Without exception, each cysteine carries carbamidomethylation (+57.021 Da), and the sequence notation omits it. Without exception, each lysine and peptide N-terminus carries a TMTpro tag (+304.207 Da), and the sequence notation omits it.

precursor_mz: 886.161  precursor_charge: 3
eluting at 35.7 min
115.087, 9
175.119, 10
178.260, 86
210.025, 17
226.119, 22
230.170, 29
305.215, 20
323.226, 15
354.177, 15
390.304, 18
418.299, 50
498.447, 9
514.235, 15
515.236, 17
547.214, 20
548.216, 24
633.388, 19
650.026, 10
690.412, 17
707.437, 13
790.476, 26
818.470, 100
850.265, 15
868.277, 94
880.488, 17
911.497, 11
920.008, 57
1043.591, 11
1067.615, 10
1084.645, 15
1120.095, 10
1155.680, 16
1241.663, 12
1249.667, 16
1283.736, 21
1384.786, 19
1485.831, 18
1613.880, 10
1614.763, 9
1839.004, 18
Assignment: ITNGQPQQTTGAASGGYIKR 99%
PTMs: only the fixed ones; Theoretical neutral mass: 2655.4590 Da; Explained intensity: 56%; Bonds covered: 11 of 19; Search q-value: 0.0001; Protein: Synaptosomal-associated protein 23 (Snap23, O09044); Residues: 122-141; Measured neutral mass: 2655.461 Da
Interpreted peaks: y1 = 175.119, int(QP) = 226.119, intact tag = 305.215, int(QPQ) = 354.177, a1 = 390.304, b1 = 418.299, b3 = 633.388, b4 = 690.412, a5 = 790.476, b5 = 818.470, prec-NH3³⁺ = 880.488, y15-NH3²⁺ = 911.497, y15²⁺ = 920.008, b7 = 1043.591, y7-NH3 = 1067.615, y7 = 1084.645, y19²⁺ = 1120.095, y8 = 1155.680, y10 = 1283.736, y11 = 1384.786, y12 = 1485.831, y13 = 1613.880, y15 = 1839.004

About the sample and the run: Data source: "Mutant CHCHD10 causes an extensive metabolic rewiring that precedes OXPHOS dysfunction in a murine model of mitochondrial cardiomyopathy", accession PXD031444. Sample source (organism): Mus musculus. Experimental condition: material: heart. Proteolytic enzyme: trypsin. Instrument used: Orbitrap Fusion Lumos. Fragmentation used: HCD.